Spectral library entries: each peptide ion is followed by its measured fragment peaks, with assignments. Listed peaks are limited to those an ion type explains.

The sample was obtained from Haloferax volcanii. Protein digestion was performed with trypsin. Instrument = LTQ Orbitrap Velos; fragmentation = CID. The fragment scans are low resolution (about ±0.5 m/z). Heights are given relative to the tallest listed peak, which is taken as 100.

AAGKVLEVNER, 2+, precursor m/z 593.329
310.3=3.95 b4-H2O+
328.3=8.72 b4+
399.4=3.79 a5+
409.4=17.10 b5-H2O+
418.3=8.64 y3+
419.3=1.27 y3+ 13C
427.4=29.52 b5+
428.3=5.28 b5+ 13C
494.1=10.48 y8++
512.5=2.04 a6+
513.5=3.34 y9-H2O++
517.4=24.50 y4+
518.4=5.09 y4+ 13C
522.5=34.67 y9++
540.4=12.45 b6+
541.4=3.16 b6+ 13C
558.1=11.38 y10++
584.6=8.97 p-H2O++
628.4=2.04 y5-H2O+
646.5=38.09 y5+
647.4=10.28 y5+ 13C
669.5=8.08 b7+
670.5=2.66 b7+ 13C
759.5=100.00 y6+
760.5=34.47 y6+ 13C
768.6=3.74 b8+
769.6=1.86 b8+ 13C
858.6=76.86 y7+
859.6=30.98 y7+ 13C
1011.6=2.51 b10+
1012.7=1.39 b10+ 13C
1043.7=2.31 y9+
1044.7=1.30 y9+ 13C
Posterior probability: 90%